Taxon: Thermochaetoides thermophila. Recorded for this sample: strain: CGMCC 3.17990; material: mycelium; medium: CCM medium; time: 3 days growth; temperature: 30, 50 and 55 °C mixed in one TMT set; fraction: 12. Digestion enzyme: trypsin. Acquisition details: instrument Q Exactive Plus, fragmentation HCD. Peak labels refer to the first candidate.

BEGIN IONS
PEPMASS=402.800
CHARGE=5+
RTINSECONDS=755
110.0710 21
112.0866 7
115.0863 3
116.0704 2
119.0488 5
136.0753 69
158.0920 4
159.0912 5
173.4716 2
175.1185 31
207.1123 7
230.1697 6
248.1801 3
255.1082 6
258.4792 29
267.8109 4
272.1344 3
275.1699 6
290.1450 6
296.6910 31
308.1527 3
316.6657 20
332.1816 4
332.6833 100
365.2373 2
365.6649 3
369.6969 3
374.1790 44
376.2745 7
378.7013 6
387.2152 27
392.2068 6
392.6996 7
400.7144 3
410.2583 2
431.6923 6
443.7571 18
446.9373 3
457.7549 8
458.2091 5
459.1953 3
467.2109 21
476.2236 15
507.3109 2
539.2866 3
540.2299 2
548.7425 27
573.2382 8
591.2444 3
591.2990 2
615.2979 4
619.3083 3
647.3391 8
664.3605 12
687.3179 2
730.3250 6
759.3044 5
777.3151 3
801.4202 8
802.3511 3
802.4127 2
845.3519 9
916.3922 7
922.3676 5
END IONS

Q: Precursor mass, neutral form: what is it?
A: The neutral mass is 2008.964 Da, from (m/z − 1.00728) × 5.

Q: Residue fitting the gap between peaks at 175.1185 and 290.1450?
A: The residue matching the gap of 115.0265 is aspartate (D), residue mass 115.0269.

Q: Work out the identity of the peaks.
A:
175.12 → y1 +R
290.15 → y2 +D
476.22 → y3 +W
316.67 → y4 2+ +R
374.18 → y5 2+ +D
431.69 → y6 2+ +D
467.21 → y7 2+ +A
548.74 → y8 2+ +Y
275.17 → b2 2+ +[TMT6plex]-YR
664.36 → b3 +D
332.68 → b3 2+
801.42 → b4 +H
267.81 → b4 3+
457.75 → b5 2+ +I
539.29 → b6 2+ +Y
158.09 → y1-NH3
272.13 → y2-H2O
458.21 → y3-H2O
459.20 → y3-NH3
615.30 → y4-NH3
308.15 → y4-NH3 2+
730.33 → y5-NH3
365.66 → y5-NH3 2+
845.35 → y6-NH3
916.39 → y7-NH3
540.23 → y8-NH3 2+
647.34 → b3-NH3
392.21 → b4-H2O 2+
392.70 → b4-NH3 2+
365.24 → a1
573.24 → int DDRW
110.07 → immonium H
112.09 → immonium R-NH3
136.08 → immonium Y
159.09 → immonium W
230.17 → intact tag

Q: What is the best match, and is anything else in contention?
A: [TMT6plex]-YRDHIYADDRWDR
Assignment confidence: high, 99%
Runners-up: nothing close

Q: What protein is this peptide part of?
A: Phenol 2-monooxygenase-like protein (CTHT_0016100, G0S261, Chaetomium thermophilum), residues 573 to 585.

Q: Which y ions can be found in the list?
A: y1, y2, y3, y4, y5, y6, y7 and y8.

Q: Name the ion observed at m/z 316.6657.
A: The identity of the m/z 316.6657 peak is y4 2+: the last 4 residues (RWDR), charge 2+.

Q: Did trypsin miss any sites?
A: 2, namely after R2 and R10.